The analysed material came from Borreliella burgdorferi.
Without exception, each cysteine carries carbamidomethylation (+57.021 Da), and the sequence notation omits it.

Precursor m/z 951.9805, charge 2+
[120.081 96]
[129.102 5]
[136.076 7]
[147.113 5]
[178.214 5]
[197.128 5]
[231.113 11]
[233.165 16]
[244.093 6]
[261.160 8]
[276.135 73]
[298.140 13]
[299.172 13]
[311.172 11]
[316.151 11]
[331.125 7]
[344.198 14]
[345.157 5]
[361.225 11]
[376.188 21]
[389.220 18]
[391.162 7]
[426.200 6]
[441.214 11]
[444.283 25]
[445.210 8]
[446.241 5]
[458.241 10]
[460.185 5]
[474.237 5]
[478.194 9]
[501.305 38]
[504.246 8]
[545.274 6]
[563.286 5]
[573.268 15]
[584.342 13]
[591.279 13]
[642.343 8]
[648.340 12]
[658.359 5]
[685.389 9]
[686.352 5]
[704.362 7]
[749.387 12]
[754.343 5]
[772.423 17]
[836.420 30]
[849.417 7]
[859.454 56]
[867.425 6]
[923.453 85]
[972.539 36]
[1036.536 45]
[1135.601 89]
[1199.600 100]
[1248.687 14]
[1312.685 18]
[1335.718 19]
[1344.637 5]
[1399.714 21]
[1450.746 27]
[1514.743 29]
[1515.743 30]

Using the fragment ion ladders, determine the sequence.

The uncharged mass of the precursor at m/z 951.9805 (2+) is 1901.946 Da.

y series, read from the C-terminus, starting from water plus a proton (19.018):
y1 147.113: +128.095 = K
y? 444.283: +297.170 = a gap (residues unknown)
y? 501.305: +57.022 = G
y? 648.340: +147.035 = M(+15.99)
y? 749.387: +101.047 = T
y? 836.420: +87.033 = S
y? 923.453: +87.033 = S
y? 1036.536: +113.083 = L/I
y? 1199.600: +163.064 = Y
y? 1312.685: +113.085 = L/I
y? 1399.714: +87.029 = S
y? 1514.743: +115.029 = D
End of the y ladder to MH+: 388.21 = a gap (residues unknown)

b series read N-terminus first; origin at a proton (1.007):
b? 276.135: +275.128 = a gap, perhaps F + Q, or K + M(+15.99)
b? 389.220: +113.085 = L/I
b? 504.246: +115.026 = D
b? 591.279: +87.033 = S
b? 704.362: +113.083 = L/I
b? 867.425: +163.063 = Y

The steps fix [275.128 Da]LDSLYLSSTM(+15.99)G[297.170 Da]K, where a mass stands for residues that they leave open. Any L could be I.

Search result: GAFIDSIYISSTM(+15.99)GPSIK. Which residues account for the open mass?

275.128: GAF, 275.127 by calculation
297.170: PSI, 297.169 by calculation
Total: 1901.944 Da calculated, 1901.946 Da from the precursor.

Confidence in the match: very high
Fragment annotation: 147.113 y1; 444.283 y4; 501.305 y5; 648.340 y6; 749.387 y7; 836.420 y8; 923.453 y9; 1036.536 y10; 1199.600 y11; 1312.685 y12; 1399.714 y13; 1514.743 y14; 276.135 b3; 389.220 b4; 504.246 b5; 591.279 b6; 704.362 b7; 867.425 b8; 129.102 y1-H2O; 584.342 y6-CH4SO; 685.389 y7-CH4SO; 772.423 y8-CH4SO; 859.454 y9-CH4SO; 972.539 y10-CH4SO; 1135.601 y11-CH4SO; 1248.687 y12-CH4SO; 1335.718 y13-CH4SO; 1450.746 y14-CH4SO; 573.268 b6-H2O; 686.352 b7-H2O; 849.417 b8-H2O; 361.225 a4; 563.286 a6; 233.165 internal-FI-CO; 261.160 internal-FI; 298.140 internal-IDS-H2O; 316.151 internal-IDS; 376.188 internal-FID; 120.081 imm F; 136.076 imm Y; 1515.743 y14 M+1